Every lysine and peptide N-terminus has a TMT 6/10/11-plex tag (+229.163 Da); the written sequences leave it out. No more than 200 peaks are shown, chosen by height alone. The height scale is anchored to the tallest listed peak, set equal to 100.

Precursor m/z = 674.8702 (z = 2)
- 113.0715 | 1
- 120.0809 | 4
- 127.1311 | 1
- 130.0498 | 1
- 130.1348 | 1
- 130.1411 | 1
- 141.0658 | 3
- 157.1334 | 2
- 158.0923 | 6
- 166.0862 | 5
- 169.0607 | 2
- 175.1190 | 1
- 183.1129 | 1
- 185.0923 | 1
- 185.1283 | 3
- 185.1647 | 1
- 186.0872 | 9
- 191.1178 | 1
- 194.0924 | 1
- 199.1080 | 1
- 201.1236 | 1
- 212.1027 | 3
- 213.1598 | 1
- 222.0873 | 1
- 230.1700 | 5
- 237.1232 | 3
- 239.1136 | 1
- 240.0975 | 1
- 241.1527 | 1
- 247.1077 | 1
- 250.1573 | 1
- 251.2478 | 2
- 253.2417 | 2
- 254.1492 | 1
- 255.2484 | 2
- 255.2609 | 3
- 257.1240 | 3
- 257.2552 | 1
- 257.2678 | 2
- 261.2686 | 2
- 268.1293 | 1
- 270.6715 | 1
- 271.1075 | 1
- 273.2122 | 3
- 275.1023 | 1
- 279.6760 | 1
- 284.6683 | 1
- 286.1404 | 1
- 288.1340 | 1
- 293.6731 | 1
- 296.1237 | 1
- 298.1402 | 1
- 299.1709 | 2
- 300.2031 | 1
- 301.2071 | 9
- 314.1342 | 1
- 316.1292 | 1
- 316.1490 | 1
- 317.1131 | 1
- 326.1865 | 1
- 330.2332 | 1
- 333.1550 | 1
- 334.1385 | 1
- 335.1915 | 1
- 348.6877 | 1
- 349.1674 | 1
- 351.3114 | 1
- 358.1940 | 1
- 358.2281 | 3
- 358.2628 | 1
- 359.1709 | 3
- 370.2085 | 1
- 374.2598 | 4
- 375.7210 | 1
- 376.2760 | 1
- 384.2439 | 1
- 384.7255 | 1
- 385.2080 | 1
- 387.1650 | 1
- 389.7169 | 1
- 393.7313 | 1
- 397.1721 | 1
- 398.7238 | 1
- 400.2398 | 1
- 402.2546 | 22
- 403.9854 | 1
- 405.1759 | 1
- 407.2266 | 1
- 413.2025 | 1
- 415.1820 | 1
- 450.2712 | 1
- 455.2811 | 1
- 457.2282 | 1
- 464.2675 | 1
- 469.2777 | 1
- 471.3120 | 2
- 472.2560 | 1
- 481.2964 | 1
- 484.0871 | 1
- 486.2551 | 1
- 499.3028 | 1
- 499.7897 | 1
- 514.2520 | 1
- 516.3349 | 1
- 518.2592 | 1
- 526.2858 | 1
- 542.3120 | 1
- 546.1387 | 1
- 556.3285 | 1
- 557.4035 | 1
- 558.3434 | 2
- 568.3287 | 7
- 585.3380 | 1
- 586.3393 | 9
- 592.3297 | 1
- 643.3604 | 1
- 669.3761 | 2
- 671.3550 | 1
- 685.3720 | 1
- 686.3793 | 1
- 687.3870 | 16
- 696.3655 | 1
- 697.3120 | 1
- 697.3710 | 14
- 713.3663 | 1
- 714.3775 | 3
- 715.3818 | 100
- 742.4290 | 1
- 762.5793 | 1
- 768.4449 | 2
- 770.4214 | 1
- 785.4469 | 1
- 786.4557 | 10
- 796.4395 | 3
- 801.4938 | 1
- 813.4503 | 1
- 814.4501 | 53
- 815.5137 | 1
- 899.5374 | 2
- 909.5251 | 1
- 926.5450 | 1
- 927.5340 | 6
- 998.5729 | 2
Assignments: 120.0809 = imm F, 127.1311 = tag reporter, 130.1348 = tag reporter, 130.1411 = tag reporter, 157.1334 = internal LA-CO, 158.0923 = internal AN-CO, 166.0862 = y1+, 185.0923 = internal PS, 185.1283 = internal LA, 185.1647 = internal VL-CO, 186.0872 = internal AN, 199.1080 = internal TP, 213.1598 = internal VL, 230.1700 = whole tag, 237.1232 = y2+, 257.1240 = internal ANA, 268.1293 = internal TPS-H2O, 273.2122 = a1+, 286.1404 = internal TPS, 296.1237 = internal PSE-H2O, 298.1402 = internal SEV-H2O, 299.1709 = internal LAN, 301.2071 = b1+, 314.1342 = internal PSE, 316.1490 = internal SEV, 333.1550 = y3-H2O+, 334.1385 = y3-NH3+, 370.2085 = internal LANA, 374.2598 = a2+, 384.2439 = b2-H2O+, 402.2546 = b2+, 405.1759 = y4-NH3+, 413.2025 = internal PSEV, 415.1820 = internal TPSE, 471.3120 = a3+, 481.2964 = b3-H2O+, 499.3028 = b3+, 518.2592 = y5-NH3+, 526.2858 = internal PSEVL, 558.3434 = a4+, 568.3287 = b4-H2O+, 586.3393 = b4+, 687.3870 = a5+, 697.3710 = b5-H2O+, 715.3818 = b5+, 786.4557 = a6+, 796.4395 = b6-H2O+, 814.4501 = b6+, 899.5374 = a7+, 909.5251 = b7-H2O+, 927.5340 = b7+, 998.5729 = b8+
Best candidate: ATPSEVLANAF [near certain, 99%]
Chemical formula: C58[13C]4H98N13[15N]O19 | Explained intensity: 83% | Cleavages seen: 10 of 10 | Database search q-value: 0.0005 | Peptide ends: one end was not made by the enzyme | Residues the ladder does not order: none

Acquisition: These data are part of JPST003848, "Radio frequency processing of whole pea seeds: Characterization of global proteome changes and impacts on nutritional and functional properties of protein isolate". The analysed material came from Lathyrus oleraceus subsp. oleraceus. Sample details: material: seed protein isolate. Protein cleavage by trypsin. Instrument = Q Exactive.